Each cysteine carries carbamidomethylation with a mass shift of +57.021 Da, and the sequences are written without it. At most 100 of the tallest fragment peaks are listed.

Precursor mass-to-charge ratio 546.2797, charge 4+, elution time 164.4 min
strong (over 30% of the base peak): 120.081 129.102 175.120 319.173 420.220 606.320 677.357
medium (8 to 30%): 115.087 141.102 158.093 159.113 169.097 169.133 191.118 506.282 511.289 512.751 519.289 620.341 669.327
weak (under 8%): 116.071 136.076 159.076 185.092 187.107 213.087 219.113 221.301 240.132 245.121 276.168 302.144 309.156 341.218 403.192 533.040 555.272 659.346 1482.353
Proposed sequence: AFKES(+79.97)PKQILDPAASVTGSR
Probability: 0.90
Other candidates: -
Molecular formula: C92H153N26O33P; Precursor mass error: +3.0 ppm; Backbone bonds with an ion: 9 of 19; Neutral mass: 2181.090 Da
Fragment assignments:
175.120: y1
319.173: y3
420.220: y4
519.289: y5
606.320: y6
677.357: y7
219.113: b2
555.272: b9++
669.327: b11++
158.093: y1-NH3
245.121: y2-NH3
302.144: y3-NH3
403.192: y4-NH3
659.346: y7-H2O
506.282: b9-H3PO4++
620.341: b11-H3PO4++
191.118: a2
141.102: PA-CO internal
159.076: AS internal
159.113: SV-CO internal
169.097: PA internal
185.092: DP-CO internal
187.107: SV internal
213.087: DP internal
240.132: PAA internal
276.168: FK internal
120.081: F immonium

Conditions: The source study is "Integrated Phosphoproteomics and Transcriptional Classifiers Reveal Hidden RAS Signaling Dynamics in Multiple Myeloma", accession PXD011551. The sample comes from Homo sapiens. The sample: health: multiple myeloma; strain: MM.1S; extract: phosphopeptide enrichment (Fe3+-IMAC). Proteins were proteolysed with trypsin. Mass spectrometer Q Exactive Plus, fragmentation HCD.